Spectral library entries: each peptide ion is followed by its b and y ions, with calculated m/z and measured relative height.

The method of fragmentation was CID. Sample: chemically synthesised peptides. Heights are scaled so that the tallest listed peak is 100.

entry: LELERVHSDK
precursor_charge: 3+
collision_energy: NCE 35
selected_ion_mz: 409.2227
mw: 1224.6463
   Product m/z      rel. int.     Annotation
============================================
       147.113              1             y1
       243.134             17             b2
       349.172              2             y3
       356.218              1             b3
       371.204              3           y6^2
       435.725              7           y7^2
       439.248              2           b7^2
       492.267            100           y8^2
       540.278              9           b9^2
       556.788             19           y9^2

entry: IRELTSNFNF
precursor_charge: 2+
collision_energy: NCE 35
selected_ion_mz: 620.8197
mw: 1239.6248
   Product m/z      rel. int.     Annotation
============================================
       270.192             13             b2
       280.129             34             y2
       399.235             12             b3
       407.725              3           b7^2
       427.198             18             y3
       481.259             31           b8^2
       512.319             70             b4
       538.280            100           b9^2
       541.241             13             y4
       564.278              9           y9^2
       613.367             32             b5
       628.273              6             y5
       700.399             23             b6
       729.320             25             y6
       814.442             57             b7
       842.404              4             y7
       961.510             96             b8
       971.447             11             y8
      1075.553             20             b9
      1127.548              1             y9

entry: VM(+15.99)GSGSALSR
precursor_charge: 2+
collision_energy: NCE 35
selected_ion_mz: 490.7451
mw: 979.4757
   Product m/z      rel. int.     Annotation
============================================
       175.119              1             y1
       247.111             15             b2
       262.151              6             y2
       304.133              4             b3
       375.235              5             y3
       391.165              5             b4
       441.211             27           y9^2
       446.272              5             y4
       448.186              1             b5
       533.304              4             y5
       590.326             13             y6
       677.358              6             y7
       719.339              2             b8
       734.379            100             y8
       881.415              3             y9

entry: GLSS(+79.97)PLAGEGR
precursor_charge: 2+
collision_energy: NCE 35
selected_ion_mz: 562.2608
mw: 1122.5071
   Product m/z      rel. int.     Annotation
============================================
       171.113              4             b2
       175.119              3             y1
       232.140             16             y2
       245.124              2           y5^2
       258.145              6             b3
       301.666              5           y6^2
       350.193              2           y7^2
       361.183              7             y3
       418.204             43             y4
       425.143              9             b4
       433.692              5           y8^2
       477.208             35           y9^2
       489.242             26             y5
       522.196              7             b5
       533.750            100          y10^2
       602.326              4             y6
       635.280              3             b6
       699.378             32             y7
       706.317              5             b7
       763.339              2             b8
       866.377              8             y8
       892.381              8             b9
       949.403              3            b10
       953.409              8             y9

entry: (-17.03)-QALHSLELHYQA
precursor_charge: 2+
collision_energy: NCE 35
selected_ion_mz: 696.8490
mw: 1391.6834
   Product m/z      rel. int.     Annotation
============================================
       218.114              2             y2
       380.685              2           y6^2
       381.177             10             y3
       433.219             20             b4
       437.227              1           y7^2
       438.235              1           b8^2
       480.743              1           y8^2
       506.764             38           b9^2
       518.236             16             y4
       520.251             13             b5
       549.272             20           y9^2
       588.296             31          b10^2
       605.814              6          y10^2
       631.320             27             y5
       633.336             45             b6
       641.333              5          y11^2
       652.325            100          b11^2
       760.362             12             y6
       762.378             37             b7
       873.446             13             y7
       875.462             31             b8
       960.479             30             y8
      1012.521             36             b9
      1097.537              2             y9
      1175.584             26            b10

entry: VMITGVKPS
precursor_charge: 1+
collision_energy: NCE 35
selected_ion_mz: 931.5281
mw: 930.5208
   Product m/z      rel. int.     Annotation
============================================
       331.198             13             y3
       344.200              3             b3
       430.266              2             y4
       445.248              3             b4
       487.287              5             y5
       502.269             40             b5
       588.335             11             y6
       601.338            100             b6
       701.419              7             y7
       729.433             21             b7
       826.486             45             b8

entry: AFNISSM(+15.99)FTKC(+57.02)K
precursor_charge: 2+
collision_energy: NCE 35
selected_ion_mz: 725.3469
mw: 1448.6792
   Product m/z      rel. int.     Annotation
============================================
       307.143             20             y2
       333.156             23             b3
       435.238              9             y3
       446.240              9             b4
       502.731              6           y8^2
       533.272              6             b5
       536.286              9             y4
       559.273             11           y9^2
       616.294             49          y10^2
       620.304              3             b6
       683.354             17             y5
       689.828              9          y11^2
       767.339              3             b7
       830.390              9             y6
       914.408              6             b8
       917.422             29             y7
      1004.454            100             y8
      1015.455              9             b9
      1117.538             17             y9
      1143.550              6            b10
      1231.581              9            y10
      1303.581             11            b11

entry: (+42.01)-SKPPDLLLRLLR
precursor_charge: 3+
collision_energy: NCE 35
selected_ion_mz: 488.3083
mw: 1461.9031
   Product m/z      rel. int.     Annotation
============================================
       448.824             26           y7^2
       506.337              3           y8^2
       554.864             14           y9^2
       567.277              5             b5
       603.390            100          y10^2
       667.438              1          y11^2

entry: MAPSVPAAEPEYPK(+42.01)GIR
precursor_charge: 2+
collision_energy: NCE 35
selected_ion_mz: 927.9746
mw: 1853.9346
   Product m/z      rel. int.     Annotation
============================================
       300.138              2             b3
       486.238             10             b5
       612.383              7             y5
       685.359             17          y12^2
       725.365              2             b8
       734.893              2          y13^2
       775.446              2             y6
       826.936             52          y15^2
       854.408              9             b9
       862.454              1          y16^2
      1001.541             31             y8
      1080.503              1            b11
      1130.584             11             y9
      1201.621              4            y10
      1243.566              4            b12
      1272.658              2            y11
      1369.711            100            y12

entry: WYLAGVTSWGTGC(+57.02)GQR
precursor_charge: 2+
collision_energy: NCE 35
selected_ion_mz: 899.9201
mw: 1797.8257
   Product m/z      rel. int.     Annotation
============================================
       303.178              1             y2
       350.150             13             b2
       360.199              3             y3
       463.234             14             b3
       520.230              9             y4
       534.271              7             b4
       577.251             25             y5
       591.293              5             b5
       668.807              1          y13^2
       678.299             23             y6
       690.361             32             b6
       725.349             16          y14^2
       735.320             78             y7
       791.409             15             b7
       806.880              5          y15^2
       878.441             17             b8
       921.400             40             y8
      1008.432             51             y9
      1064.520             19             b9
      1109.479            100            y10
      1121.542              5            b10
      1208.548             11            y11
      1222.589              6            b11
      1265.569             51            y12
      1279.611              3            b12
      1336.606             28            y13
      1439.641              3            b13
      1449.690             11            y14
      1624.721              5            b15

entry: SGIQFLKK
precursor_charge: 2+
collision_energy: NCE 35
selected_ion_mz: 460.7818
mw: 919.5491
   Product m/z      rel. int.     Annotation
============================================
       145.061              3             b2
       147.113             18             y1
       258.145             22             b3
       275.208             24             y2
       332.213              5           y5^2
       386.203              9             b4
       387.729              2           b7^2
       388.292             63             y3
       417.266             53           y7^2
       533.272             20             b5
       535.360             69             y4
       646.356             67             b6
       663.419            100             y5
       774.451              7             b7
       776.503             13             y6
       833.524              3             y7